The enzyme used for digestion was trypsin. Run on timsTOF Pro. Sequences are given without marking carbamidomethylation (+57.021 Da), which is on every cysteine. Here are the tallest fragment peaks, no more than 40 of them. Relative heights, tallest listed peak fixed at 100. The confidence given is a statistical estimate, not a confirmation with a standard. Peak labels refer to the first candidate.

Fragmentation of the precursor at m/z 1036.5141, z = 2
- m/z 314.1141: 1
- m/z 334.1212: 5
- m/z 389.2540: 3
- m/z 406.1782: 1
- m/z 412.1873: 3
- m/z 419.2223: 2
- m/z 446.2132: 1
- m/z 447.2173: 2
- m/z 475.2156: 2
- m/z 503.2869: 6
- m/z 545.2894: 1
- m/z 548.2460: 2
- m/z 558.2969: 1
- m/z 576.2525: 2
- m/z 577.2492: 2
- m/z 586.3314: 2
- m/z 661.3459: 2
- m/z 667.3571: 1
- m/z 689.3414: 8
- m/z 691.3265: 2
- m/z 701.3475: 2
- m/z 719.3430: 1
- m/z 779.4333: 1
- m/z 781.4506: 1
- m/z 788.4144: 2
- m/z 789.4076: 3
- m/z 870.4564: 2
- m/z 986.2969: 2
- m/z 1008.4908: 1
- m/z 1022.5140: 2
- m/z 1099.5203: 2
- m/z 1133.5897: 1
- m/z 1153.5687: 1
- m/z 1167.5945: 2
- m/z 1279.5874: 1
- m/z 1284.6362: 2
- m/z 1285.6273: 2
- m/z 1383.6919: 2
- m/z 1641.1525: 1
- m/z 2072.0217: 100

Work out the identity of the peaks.
389.2540 y4, 503.2869 y5 +N, 779.4333 y7 +LY, 1022.5140 y9 +NE, 1284.6362 y11 +DF, 1383.6919 y12 +V, 334.1212 b3 +MAM, 447.2173 b4 +I, 576.2525 b5 +E, 689.3414 b6 +L, 788.4144 b7 +V, 661.3459 a6, 2072.0217 p

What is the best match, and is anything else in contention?
MAMIELVDFNELYNGGKK 99%

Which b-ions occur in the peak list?
b3, b4, b5, b6 and b7.

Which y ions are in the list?
y4, y5, y7, y9, y11 and y12.